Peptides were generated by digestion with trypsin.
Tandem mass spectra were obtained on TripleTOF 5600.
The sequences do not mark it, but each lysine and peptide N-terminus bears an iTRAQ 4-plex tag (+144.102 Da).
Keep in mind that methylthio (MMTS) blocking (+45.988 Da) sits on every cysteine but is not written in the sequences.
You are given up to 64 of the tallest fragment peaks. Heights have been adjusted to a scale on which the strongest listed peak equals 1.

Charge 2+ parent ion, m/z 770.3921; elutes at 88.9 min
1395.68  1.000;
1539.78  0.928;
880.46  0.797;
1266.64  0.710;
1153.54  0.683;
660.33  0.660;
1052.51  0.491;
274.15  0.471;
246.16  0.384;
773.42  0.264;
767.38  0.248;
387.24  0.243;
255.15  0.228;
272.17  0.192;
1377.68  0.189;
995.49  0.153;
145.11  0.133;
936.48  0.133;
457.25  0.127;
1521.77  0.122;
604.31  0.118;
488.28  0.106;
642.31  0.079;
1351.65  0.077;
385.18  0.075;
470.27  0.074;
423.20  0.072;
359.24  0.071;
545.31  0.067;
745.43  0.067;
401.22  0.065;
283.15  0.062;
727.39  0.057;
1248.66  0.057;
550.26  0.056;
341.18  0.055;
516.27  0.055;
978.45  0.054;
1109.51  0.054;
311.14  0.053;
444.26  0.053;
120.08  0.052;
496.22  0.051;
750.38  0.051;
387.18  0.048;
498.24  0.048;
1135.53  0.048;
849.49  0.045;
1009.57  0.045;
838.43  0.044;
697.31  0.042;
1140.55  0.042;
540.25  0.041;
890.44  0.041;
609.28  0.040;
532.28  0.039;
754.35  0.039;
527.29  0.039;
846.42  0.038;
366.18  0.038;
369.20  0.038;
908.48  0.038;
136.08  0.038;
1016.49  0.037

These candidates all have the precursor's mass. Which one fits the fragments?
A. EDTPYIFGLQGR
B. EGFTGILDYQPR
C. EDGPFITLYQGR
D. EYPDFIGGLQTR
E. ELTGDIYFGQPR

E

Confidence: confident, 99%
Identified fragments:
- 272.17: y2
- 457.25: y4
- 604.31: y5
- 767.38: y6
- 880.46: y7
- 995.49: y8
- 1052.51: y9
- 1153.54: y10
- 1266.64: y11
- 274.15: b1
- 387.24: b2
- 488.28: b3
- 545.31: b4
- 660.33: b5
- 773.42: b6
- 936.48: b7
- 1140.55: b9
- 255.15: y2-17
- 978.45: y8-17
- 1135.53: y10-18
- 1248.66: y11-18
- 470.27: b3-18
- 527.29: b4-18
- 642.31: b5-18
- 246.16: a1
- 359.24: a2
- 908.48: a7
- 1539.78: precursor
- 120.08: Imm-F
- 136.08: Imm-Y